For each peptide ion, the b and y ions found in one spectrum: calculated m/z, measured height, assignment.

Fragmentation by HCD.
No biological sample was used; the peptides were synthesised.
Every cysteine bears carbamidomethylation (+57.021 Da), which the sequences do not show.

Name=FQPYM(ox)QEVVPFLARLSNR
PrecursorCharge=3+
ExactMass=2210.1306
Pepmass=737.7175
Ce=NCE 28
175.119/23 = y1
276.134/183 = b2
537.314/54 = y9^2+
586.849/55 = y10^2+
636.383/121 = y11^2+
700.904/128 = y12^2+
764.933/187 = y13^2+
838.451/198 = y14^2+
919.983/81 = y15^2+
968.509/1000 = y16^2+

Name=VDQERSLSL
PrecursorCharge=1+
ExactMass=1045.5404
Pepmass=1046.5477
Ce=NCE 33
215.103/15 = b2
343.161/58 = b3
472.204/44 = b4
575.351/156 = y5
628.305/161 = b5
704.394/21 = y6
715.337/54 = b6
828.421/35 = b7
832.452/1000 = y7
915.453/84 = b8
947.479/18 = y8

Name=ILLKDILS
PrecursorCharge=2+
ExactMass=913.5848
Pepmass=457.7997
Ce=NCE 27
106.050/327 = y1
219.134/80 = y2
227.175/401 = b2
292.194/3 = b5^2+
340.259/29 = b3
348.736/37 = b6^2+
401.258/8 = y7^2+
405.278/11 = b7^2+
447.245/4 = y4
468.354/20 = b4
575.340/110 = y5
583.381/425 = b5
688.424/770 = y6
696.465/1000 = b6
801.508/227 = y7
809.549/255 = b7